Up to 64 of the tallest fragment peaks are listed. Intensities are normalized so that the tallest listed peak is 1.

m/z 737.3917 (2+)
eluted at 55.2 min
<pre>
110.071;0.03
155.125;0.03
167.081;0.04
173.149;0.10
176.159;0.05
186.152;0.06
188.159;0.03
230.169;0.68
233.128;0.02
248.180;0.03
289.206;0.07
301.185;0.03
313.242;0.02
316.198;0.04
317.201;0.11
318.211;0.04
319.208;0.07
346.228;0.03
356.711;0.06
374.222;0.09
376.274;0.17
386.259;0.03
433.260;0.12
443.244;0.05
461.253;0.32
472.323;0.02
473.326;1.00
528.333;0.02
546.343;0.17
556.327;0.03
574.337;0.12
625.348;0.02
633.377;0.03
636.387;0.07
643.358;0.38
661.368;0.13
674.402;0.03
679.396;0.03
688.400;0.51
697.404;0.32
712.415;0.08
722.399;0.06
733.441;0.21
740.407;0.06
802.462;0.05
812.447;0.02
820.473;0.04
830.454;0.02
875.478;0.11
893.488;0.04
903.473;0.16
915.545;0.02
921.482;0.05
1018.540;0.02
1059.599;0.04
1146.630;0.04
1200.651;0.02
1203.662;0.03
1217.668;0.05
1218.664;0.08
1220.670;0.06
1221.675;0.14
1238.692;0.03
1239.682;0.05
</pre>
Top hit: [+229.1629]-SGSIS[+79.9663]PYPK[+229.1629]
Probability correct: 99%
Alternative assignments: none
PTMs: a TMT 6/10/11-plex tag on the N-terminus, phosphorylation on S5 and a TMT 6/10/11-plex tag on K9; Formula: C58[13C]8H107N12[15N]2O21P; Monoisotopic mass: 1472.7682 Da; Error: +0.4 ppm; Bond coverage: 8 of 8; Source protein: Serine/arginine repetitive matrix protein 2 (SRRM2, Q9UQ35); Protein positions: 990-998; Organism: Homo sapiens; Order not shown by the fragments: none
Assigned peaks:
<pre>
110.071;0.03 unassigned
155.125;0.03 unassigned
167.081;0.04 unassigned
173.149;0.10 unassigned
176.159;0.05 unassigned
186.152;0.06 unassigned
188.159;0.03 unassigned
230.169;0.68 whole tag
233.128;0.02 unassigned
248.180;0.03 unassigned
289.206;0.07 a(1)
301.185;0.03 unassigned
313.242;0.02 unassigned
316.198;0.04 unassigned
317.201;0.11 b(1)
318.211;0.04 unassigned
319.208;0.07 unassigned
346.228;0.03 a(2)
356.711;0.06 unassigned
374.222;0.09 b(2)
376.274;0.17 y(1)
386.259;0.03 unassigned
433.260;0.12 a(3)
443.244;0.05 b(3)-H2O
461.253;0.32 b(3)
472.323;0.02 unassigned
473.326;1.00 y(2)
528.333;0.02 unassigned
546.343;0.17 a(4)
556.327;0.03 b(4)-H2O
574.337;0.12 b(4)
625.348;0.02 unassigned
633.377;0.03 unassigned
636.387;0.07 y(3)
643.358;0.38 b(5)-H3PO4
661.368;0.13 unassigned
674.402;0.03 unassigned
679.396;0.03 unassigned
688.400;0.51 precursor-H3PO4++
697.404;0.32 unassigned
712.415;0.08 unassigned
722.399;0.06 unassigned
733.441;0.21 y(4)
740.407;0.06 b(6)-H3PO4
802.462;0.05 y(5)-H3PO4
812.447;0.02 unassigned
820.473;0.04 unassigned
830.454;0.02 unassigned
875.478;0.11 unassigned
893.488;0.04 unassigned
903.473;0.16 b(7)-H3PO4
915.545;0.02 y(6)-H3PO4
921.482;0.05 unassigned
1018.540;0.02 unassigned
1059.599;0.04 y(8)-H3PO4
1146.630;0.04 unassigned
1200.651;0.02 unassigned
1203.662;0.03 unassigned
1217.668;0.05 unassigned
1218.664;0.08 unassigned
1220.670;0.06 unassigned
1221.675;0.14 unassigned
1238.692;0.03 unassigned
1239.682;0.05 unassigned
</pre>

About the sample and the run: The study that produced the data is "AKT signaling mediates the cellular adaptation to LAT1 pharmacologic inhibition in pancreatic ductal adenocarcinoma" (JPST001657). Sample organism: Homo sapiens. The enzyme used for digestion was trypsin. Spectra were acquired on Q Exactive.